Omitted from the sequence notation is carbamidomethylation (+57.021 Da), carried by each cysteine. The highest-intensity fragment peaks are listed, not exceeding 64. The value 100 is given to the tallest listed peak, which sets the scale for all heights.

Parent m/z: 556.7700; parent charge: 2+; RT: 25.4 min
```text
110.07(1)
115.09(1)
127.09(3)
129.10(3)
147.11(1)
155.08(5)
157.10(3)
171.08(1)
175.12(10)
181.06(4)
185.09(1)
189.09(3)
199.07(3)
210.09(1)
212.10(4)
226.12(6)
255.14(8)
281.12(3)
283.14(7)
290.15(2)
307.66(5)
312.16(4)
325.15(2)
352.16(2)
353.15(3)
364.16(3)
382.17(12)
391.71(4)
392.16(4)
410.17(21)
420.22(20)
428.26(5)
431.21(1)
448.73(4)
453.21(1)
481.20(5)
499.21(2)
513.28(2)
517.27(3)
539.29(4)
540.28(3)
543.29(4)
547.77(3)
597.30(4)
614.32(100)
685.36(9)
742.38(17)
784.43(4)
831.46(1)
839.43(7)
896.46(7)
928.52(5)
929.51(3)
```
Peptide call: Q[Deamidated]SGPGAPNLDR (very strong, 99%)
Theoretical neutral mass: 1111.5258 Da; Share of listed intensity explained: 72%; Bond coverage: 8 of 10; Protein match: Protein transport protein Sec16A (SEC16A, O15027); Stretches of unproven order: Q1-S2, N8-L9
Identified fragments: 175.12: y1 | 290.15: y2 | 517.27: y4 | 614.32: y5 | 307.66: y5++ | 685.36: y6 | 742.38: y7 | 839.43: y8 | 420.22: y8++ | 896.46: y9 | 448.73: y9++ | 499.21: b6 | 597.30: y5-NH3 | 199.07: b2-H2O | 353.15: b4-H2O | 410.17: b5-H2O | 481.20: b6-H2O | 189.09: a2 | 127.09: int(GP-CO) | 155.08: int(GP) | 212.10: int(PN) | 226.12: int(PGA) | 283.14: int(APN)

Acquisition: Sample from Homo sapiens. Cleaved with trypsin. Spectra were acquired by HCD fragmentation.